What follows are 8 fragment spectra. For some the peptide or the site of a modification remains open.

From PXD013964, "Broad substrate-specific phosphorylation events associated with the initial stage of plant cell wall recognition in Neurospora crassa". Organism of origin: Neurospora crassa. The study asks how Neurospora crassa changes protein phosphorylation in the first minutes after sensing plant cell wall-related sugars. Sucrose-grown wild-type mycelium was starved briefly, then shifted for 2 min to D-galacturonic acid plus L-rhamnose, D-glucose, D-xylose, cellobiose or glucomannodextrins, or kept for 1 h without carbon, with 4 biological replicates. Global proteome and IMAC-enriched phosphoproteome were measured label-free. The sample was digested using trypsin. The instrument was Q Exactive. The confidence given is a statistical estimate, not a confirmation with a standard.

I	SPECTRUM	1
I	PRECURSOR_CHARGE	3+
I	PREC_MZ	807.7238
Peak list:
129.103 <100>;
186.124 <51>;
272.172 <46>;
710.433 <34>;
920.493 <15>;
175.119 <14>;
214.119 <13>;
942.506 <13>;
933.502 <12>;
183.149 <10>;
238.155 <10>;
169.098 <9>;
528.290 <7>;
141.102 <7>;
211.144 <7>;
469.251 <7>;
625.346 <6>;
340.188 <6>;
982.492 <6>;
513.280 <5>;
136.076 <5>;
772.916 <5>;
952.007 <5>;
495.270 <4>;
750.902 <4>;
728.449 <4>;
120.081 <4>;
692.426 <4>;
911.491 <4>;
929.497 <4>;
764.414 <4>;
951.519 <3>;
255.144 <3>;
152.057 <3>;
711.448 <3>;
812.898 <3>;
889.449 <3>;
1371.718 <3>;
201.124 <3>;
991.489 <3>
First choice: NVKPIEPIPRPSS(ph)VTDATS(ph)PR
Posterior probability: 35%
Other possibilities: NVKPIEPIPRPSSVT(ph)DATS(ph)PR (prob. 30%); NVKPIEPIPRPS(ph)SVTDATS(ph)PR (prob. 25%); anything else (prob. 10%)
Positional isomers that this scan does not fully resolve.
Organism: Neurospora crassa
Fragment ions (first sequence):
a2: 186.124
y2: 272.172
y1: 175.119
b2: 214.119
internal PIE: 340.188
y5-H3PO4: 513.280
y2-NH3: 255.144
y18-H3PO4²⁺: 991.489

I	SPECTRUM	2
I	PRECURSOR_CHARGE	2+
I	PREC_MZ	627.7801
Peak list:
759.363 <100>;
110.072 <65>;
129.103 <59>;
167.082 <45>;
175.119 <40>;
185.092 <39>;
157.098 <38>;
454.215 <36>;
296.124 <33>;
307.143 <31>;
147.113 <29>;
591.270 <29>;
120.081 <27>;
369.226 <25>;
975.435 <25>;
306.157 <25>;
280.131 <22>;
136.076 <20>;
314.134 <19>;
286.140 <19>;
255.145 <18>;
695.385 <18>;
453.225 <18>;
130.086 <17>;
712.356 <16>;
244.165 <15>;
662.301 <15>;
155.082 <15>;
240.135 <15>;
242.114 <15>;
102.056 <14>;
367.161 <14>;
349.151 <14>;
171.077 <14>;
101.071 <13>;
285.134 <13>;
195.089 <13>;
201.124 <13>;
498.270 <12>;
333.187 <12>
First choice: (pyro)-QAPSEPAHFC(cam)K
Posterior probability: 99%
Chemical formula: C55H79N15O17S
Cleavages seen: 8 of 10
Organism: Neurospora crassa
Fragment ions:
y6: 759.363
imm. H: 110.072
y1-H2O: 129.103
internal PS-H2O: 167.082
internal PS: 185.092
internal PS-CO: 157.098
y3: 454.215
internal PSE-H2O: 296.124
y2: 307.143
y1: 147.113
y4: 591.270
imm. F: 120.081
y8: 975.435
internal PAH: 306.157
b3: 280.131
internal PSE: 314.134
internal PAHF: 453.225
y1-NH3: 130.086
y5: 662.301
a2: 155.082
imm. E: 102.056
b4: 367.161
b4-H2O: 349.151
imm. Q: 101.071
internal HF: 285.134

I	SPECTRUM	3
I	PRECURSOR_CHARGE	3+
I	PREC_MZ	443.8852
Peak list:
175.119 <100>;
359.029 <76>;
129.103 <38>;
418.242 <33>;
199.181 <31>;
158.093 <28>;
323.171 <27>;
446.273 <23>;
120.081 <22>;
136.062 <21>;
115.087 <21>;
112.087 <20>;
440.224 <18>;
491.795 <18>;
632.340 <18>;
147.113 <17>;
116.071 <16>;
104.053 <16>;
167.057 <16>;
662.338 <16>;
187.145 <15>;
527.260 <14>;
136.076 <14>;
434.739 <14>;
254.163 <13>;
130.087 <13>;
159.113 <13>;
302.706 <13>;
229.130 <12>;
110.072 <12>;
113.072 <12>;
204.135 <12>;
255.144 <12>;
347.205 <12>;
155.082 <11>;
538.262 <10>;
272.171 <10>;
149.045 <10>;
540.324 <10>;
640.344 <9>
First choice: STSISVAS(ph)VATAR
Posterior probability: 35%
Other possibilities: STSIS(ph)VASVATAR (prob. 25%); STS(ph)ISVASVATAR (prob. 15%); S(ph)TSISVASVATAR (prob. 10%); anything else (prob. 15%)
Positional isomers that this scan does not fully resolve.
Fragment ions (first sequence):
y1: 175.119
y4: 418.242
y1-NH3: 158.093
imm. R-NH3: 112.087
y2-NH3: 229.130
y3: 347.205

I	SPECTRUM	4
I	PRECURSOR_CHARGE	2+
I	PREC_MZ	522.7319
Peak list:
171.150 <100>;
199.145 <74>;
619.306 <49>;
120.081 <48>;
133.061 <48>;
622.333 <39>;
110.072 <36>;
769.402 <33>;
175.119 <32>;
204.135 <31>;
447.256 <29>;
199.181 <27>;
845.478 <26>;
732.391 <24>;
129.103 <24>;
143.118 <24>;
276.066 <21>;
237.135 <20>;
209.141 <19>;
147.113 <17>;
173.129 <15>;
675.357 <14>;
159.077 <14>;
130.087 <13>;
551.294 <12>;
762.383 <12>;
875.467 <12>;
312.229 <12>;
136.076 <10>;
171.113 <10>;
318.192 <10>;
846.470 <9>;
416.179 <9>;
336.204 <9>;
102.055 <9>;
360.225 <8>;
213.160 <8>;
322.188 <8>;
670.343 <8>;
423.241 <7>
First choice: DC(cam)FAQTFR
Posterior probability: 99%
Chemical formula: C45H65N13O14S
Cleavages seen: 6 of 7
Organism: Neurospora crassa
Fragment ions:
imm. F: 120.081
y5: 622.333
y6: 769.402
y1: 175.119
b2: 276.066
y4: 551.294
y2: 322.188
y3: 423.241

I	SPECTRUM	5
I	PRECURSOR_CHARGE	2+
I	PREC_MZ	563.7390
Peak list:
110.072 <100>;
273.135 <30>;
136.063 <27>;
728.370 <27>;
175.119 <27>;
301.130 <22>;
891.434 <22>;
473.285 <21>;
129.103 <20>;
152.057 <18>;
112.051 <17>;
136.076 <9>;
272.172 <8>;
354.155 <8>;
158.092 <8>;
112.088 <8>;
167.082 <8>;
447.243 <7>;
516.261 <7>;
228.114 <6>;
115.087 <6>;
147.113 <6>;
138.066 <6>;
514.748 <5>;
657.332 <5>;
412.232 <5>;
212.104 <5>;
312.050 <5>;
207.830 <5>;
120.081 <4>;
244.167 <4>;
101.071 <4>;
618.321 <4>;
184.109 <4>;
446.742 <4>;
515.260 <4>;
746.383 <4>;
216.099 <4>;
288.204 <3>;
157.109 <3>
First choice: HYAS(ph)DANLR
Posterior probability: 99%
Chemical formula: C44H68N15O18P
Cleavages seen: 4 of 8
Organism: Neurospora crassa
Fragment ions:
imm. H: 110.072
a2: 273.135
y7-H3PO4: 728.370
y1: 175.119
b2: 301.130
y8-H3PO4: 891.434
y4: 473.285
imm. Y: 136.076
b3-H2O: 354.155
y1-NH3: 158.092
imm. R-NH3: 112.088
precursor-H3PO4²⁺: 514.748
y6-H3PO4: 657.332
y2: 288.204
y1-H2O: 157.109

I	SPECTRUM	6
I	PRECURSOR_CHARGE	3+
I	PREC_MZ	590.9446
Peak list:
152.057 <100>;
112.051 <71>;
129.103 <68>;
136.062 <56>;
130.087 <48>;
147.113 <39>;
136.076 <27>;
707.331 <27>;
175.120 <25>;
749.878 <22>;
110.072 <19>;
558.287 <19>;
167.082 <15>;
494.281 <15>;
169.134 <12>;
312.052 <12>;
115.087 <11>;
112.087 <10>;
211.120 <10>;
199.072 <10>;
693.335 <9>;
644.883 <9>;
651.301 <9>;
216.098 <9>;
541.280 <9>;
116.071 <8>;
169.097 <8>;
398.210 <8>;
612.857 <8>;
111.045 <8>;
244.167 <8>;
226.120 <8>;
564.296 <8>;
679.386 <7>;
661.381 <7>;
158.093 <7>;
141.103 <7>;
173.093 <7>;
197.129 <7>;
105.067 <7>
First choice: ARES(ph)MESRPATSAGLK
Posterior probability: 50%
Other possibilities: anything else (prob. 50%)
Fragment ions:
y1-H2O: 129.103
y1-NH3: 130.087
y1: 147.113
b14-H3PO4²⁺: 707.331
precursor-H3PO4³⁺: 558.287
y10²⁺: 494.281
imm. R-NH3: 112.087
b2-NH3: 211.120
internal SAG: 216.098

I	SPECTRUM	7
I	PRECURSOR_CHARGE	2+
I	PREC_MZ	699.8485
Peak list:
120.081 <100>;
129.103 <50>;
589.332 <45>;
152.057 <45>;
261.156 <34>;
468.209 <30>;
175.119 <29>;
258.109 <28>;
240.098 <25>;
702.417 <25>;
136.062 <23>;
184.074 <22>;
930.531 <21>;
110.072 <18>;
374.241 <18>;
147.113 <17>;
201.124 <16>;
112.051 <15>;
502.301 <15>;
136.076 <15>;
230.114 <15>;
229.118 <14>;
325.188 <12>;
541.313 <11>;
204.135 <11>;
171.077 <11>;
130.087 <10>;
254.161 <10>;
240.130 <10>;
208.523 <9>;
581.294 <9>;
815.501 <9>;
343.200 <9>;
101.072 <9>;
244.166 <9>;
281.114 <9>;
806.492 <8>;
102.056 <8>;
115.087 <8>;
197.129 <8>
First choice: SS(ph)TIDLISGALGGK
Posterior probability: 45%
Other possibilities: SST(ph)IDLISGALGGK (prob. 30%); S(ph)STIDLISGALGGK (prob. 25%)
Positional isomers that this scan does not fully resolve.
Organism: Neurospora crassa
Fragment ions (first sequence):
y1-H2O: 129.103
y7: 589.332
y3: 261.156
b3-H3PO4: 258.109
y8: 702.417
y10: 930.531
y4: 374.241
y1: 147.113
y6: 502.301
y2: 204.135
y1-NH3: 130.087
y9: 815.501
y8-NH3²⁺: 343.200

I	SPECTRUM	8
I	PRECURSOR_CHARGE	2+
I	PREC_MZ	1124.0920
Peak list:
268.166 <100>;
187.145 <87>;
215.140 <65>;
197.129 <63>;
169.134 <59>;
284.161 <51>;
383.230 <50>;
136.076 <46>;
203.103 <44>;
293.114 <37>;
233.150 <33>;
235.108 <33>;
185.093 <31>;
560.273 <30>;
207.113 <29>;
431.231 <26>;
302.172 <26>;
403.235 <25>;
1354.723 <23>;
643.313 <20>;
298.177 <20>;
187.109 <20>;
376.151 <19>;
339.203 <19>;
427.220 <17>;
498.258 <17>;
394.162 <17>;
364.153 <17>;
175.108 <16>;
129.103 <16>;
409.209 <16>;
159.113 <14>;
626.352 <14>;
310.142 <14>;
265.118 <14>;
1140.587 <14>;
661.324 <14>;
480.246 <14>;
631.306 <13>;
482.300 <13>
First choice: TISVVDNKPETVAPVAYETTI
Posterior probability: 60%
Other possibilities: anything else (prob. 40%)
Fragment ions:
internal VAP: 268.166
a2: 187.145
b2: 215.140
b2-H2O: 197.129
b3-H2O: 284.161
b4-H2O: 383.230
imm. Y: 136.076
y2: 233.150
internal PVAYE: 560.273
internal PVAY: 431.231
b3: 302.172
b13: 1354.723
internal YET-H2O: 376.151
internal APVA: 339.203
internal PETV: 427.220
internal PETVA: 498.258
internal YET: 394.162
internal AYE: 364.153
internal PVAYET: 661.324
b5-H2O: 482.300